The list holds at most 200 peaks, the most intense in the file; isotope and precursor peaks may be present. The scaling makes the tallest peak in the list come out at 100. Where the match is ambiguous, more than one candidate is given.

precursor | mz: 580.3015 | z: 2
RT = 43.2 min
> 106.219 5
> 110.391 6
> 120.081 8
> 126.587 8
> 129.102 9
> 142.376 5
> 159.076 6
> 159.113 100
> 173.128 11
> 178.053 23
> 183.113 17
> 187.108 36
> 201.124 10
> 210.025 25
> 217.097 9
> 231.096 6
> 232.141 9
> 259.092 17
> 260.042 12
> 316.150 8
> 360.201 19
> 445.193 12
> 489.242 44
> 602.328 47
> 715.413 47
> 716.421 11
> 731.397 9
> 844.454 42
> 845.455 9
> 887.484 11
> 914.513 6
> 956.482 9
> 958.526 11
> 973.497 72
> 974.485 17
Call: SVEELIEQGR (confidence 99%)
Formula: C48H82N14O19
Precursor mass error: +0.3 ppm
Share of listed intensity explained: 69%
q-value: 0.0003
Precursor neutral mass: 1158.588 Da
Labelled peaks:
159.113,a2
973.497,y8
715.413,y6
602.328,y5
489.242,y4
844.454,y7
187.108,b2
360.201,y3
259.092,int(EE)
445.193,b4
716.421,y6 13C
232.141,y2
845.455,y7 13C
316.150,b3
231.096,int(EE-CO)

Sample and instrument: The digestion used trypsin. Acquired on Q Exactive with HCD.